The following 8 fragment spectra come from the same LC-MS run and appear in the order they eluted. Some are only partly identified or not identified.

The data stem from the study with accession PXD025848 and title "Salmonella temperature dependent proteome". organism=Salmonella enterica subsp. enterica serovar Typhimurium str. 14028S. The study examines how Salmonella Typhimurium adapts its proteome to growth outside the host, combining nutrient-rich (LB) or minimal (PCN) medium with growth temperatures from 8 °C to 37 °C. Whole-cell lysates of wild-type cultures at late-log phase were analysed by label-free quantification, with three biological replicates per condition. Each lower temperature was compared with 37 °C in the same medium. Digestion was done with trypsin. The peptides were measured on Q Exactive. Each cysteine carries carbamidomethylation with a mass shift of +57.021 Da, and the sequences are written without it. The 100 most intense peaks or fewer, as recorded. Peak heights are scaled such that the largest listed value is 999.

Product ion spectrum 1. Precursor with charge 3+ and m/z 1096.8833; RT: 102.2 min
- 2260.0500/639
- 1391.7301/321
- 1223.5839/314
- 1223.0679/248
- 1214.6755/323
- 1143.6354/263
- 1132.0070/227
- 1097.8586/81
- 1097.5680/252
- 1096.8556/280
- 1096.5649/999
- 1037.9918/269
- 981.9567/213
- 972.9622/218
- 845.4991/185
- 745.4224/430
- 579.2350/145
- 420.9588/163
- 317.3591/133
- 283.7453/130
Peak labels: 745.4224 is y8 | 1143.6354 is y12 | 1214.6755 is y13 +A | 579.2350 is b6 | 1037.9918 is b20^2 | 1223.0679 is b24^2
Top hit: DAGYTAVISHRSGETEDATIADLAVGTAAGQIK
Estimated probability: 60%

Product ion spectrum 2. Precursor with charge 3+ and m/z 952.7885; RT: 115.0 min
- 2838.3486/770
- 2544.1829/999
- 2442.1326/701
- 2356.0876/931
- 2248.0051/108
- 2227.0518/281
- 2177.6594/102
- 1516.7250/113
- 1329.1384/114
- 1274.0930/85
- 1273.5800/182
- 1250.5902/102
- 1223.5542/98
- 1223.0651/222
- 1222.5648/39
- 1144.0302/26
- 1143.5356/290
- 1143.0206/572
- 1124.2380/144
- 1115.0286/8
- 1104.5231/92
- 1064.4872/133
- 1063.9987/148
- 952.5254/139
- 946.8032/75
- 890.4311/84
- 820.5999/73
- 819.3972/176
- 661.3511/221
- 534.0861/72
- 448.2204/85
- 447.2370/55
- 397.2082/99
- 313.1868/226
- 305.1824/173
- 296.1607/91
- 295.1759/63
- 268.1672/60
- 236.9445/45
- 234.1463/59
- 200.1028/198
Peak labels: 234.1463 is y2 +SK | 305.1824 is y3 +A | 661.3511 is y7 | 1063.9987 is y20^2 | 1143.0206 is y22^2 +GT | 2356.0876 is y23 +A | 2544.1829 is y25 +TS | 1329.1384 is y26^2 +I | 200.1028 is b2 +QA | 313.1868 is b3 +I | 295.1759 is b3-H2O | 296.1607 is b3-NH3 | 397.2082 is b4-NH3
Top hit: QAITSAGTGCMAALDAERYLDGLADASK
Estimated probability: 90%
Modified residues: only the fixed ones; Error: +0.2 ppm; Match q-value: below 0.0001

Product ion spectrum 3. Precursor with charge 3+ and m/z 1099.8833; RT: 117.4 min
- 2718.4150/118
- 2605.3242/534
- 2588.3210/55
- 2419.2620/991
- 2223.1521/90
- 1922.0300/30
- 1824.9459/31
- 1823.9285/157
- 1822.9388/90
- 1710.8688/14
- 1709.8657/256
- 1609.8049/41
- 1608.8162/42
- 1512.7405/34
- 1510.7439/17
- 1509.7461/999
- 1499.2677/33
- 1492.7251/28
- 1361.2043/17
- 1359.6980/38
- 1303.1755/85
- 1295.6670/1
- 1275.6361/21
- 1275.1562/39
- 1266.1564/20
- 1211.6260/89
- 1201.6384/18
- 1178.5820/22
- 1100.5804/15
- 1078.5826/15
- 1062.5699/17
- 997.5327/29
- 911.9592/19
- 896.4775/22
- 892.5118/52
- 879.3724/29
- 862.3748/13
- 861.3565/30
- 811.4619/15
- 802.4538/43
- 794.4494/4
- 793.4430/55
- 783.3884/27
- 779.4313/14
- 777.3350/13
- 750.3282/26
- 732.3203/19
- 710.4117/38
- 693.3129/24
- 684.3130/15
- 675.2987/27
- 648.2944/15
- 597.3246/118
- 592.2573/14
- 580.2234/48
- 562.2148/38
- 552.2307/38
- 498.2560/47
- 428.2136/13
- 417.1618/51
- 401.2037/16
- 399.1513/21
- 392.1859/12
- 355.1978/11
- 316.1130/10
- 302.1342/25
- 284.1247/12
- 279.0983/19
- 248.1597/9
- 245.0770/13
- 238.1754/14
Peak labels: 248.1597 is y2 +TK | 802.4538 is y7 | 1178.5820 is y10 +FND | 1509.7461 is y13 +PAY | 1608.8162 is y14 +V | 1709.8657 is y15 +T | 1822.9388 is y16 +I | 1922.0300 is y17 +V | 2223.1521 is y20 +TEA | 2419.2620 is y22 +PV | 2605.3242 is y24 +GE | 1303.1755 is y24^2 | 2718.4150 is y25 +L | 1359.6980 is y25^2 | 302.1342 is b3 +TAE | 417.1618 is b4 +D | 580.2234 is b5 +Y | 693.3129 is b6 +L | 750.3282 is b7 +G | 879.3724 is b8 +E | 1492.7251 is y13-NH3 | 1201.6384 is y22-NH3^2 | 1266.1564 is y23-NH3^2 | 2588.3210 is y24-NH3 | 284.1247 is b3-H2O | 399.1513 is b4-H2O | 562.2148 is b5-H2O | 675.2987 is b6-H2O | 732.3203 is b7-H2O | 861.3565 is b8-H2O | 552.2307 is a5 | 245.0770 is internal ED | 279.0983 is internal DY | 316.1130 is internal AED | 401.2037 is internal VTEA | 498.2560 is internal PVTEA | 597.3246 is internal PVTEAV | 1510.7439 is y13 isotope | 1710.8688 is y15 isotope | 1823.9285 is y16 isotope | 1824.9459 is y16 2nd isotope
Top hit: TAEDYLGEPVTEAVITVPAYFNDAQRQATK
Estimated probability: 90%
Modified residues: none; Error: +2.4 ppm; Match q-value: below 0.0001

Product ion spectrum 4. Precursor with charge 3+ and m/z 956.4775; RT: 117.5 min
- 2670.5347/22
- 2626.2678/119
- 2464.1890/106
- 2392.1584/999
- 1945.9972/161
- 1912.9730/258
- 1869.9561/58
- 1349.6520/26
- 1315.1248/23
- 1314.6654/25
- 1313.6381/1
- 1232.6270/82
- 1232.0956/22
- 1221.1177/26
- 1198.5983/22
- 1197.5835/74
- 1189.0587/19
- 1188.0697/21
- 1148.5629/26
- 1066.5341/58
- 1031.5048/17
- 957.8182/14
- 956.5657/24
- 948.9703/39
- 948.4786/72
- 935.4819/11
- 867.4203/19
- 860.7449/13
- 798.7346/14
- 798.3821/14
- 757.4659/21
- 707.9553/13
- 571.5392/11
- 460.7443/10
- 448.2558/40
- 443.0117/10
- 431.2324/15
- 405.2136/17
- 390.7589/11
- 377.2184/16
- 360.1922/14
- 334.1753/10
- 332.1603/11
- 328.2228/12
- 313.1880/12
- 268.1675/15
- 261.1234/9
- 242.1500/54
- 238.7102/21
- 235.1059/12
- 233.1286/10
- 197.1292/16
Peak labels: 757.4659 is y6 | 867.4203 is y14^2 | 1945.9972 is y16 +LV | 1066.5341 is y18^2 +AD | 2392.1584 is y20 +PY | 1232.0956 is y21^2 +A | 2626.2678 is y22 +Y | 1313.6381 is y22^2 | 242.1500 is b3 +GLA | 405.2136 is b4 +Y | 1188.0697 is y20-NH3^2 | 377.2184 is a4 | 233.1286 is internal PY-CO | 235.1059 is internal AY | 261.1234 is internal PY | 332.1603 is internal YAP
Top hit: GLAYAPYADLVWCETSTPDLELARR
Estimated probability: 90%
Modified residues: only the fixed ones; Error: +5.1 ppm; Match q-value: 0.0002

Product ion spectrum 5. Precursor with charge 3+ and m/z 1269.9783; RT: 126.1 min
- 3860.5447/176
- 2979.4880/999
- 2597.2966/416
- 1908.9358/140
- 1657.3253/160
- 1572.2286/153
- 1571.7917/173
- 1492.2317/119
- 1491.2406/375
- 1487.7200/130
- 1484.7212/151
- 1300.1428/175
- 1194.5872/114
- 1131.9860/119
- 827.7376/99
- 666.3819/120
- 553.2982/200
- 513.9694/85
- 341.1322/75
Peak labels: 2597.2966 is y23 | 2979.4880 is y27 | 553.2982 is b6 | 666.3819 is b7 +I
Top hit: (-17.03)-QIASLGIYPAVDPLDSTSRQLDPLVVGQEHYDTAR
Estimated probability: 60%

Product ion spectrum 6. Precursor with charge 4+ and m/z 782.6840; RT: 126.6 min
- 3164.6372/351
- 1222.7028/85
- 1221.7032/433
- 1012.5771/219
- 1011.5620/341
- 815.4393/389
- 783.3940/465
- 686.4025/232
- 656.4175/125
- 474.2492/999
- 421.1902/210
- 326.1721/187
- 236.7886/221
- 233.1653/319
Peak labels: 474.2492 is y4 | 686.4025 is y6 +VI | 815.4393 is y7 +E | 1011.5620 is y9 +PV | 1221.7032 is y11 +PL | 421.1902 is b3 +FIC | 233.1653 is a2 | 326.1721 is internal PVE | 1222.7028 is y11 isotope
Top hit: FICIADASKQVDILGKFPLPVEVIPMAR
Estimated probability: 60%

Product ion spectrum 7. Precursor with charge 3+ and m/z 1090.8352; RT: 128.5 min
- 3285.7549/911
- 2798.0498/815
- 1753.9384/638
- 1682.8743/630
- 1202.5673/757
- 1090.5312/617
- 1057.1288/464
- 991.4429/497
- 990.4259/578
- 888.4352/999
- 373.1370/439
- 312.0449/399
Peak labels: 888.4352 is y8 | 1202.5673 is y11 +GQE | 990.4259 is y17^2
Top hit: AWADQGFVVLGFPCNQFMGQEPGSEEEIK
Estimated probability: 60%

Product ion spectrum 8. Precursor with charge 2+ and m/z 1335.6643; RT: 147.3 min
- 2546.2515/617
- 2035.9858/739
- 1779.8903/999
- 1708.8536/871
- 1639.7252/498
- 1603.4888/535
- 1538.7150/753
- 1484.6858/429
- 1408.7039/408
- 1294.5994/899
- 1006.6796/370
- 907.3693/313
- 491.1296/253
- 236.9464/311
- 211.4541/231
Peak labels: 1294.5994 is y11 | 1538.7150 is y13 +MI | 1708.8536 is y15 +GL | 1779.8903 is y16 +A
Top hit: SALQYAASVAGLMITTECMVTDLPK
Estimated probability: 60%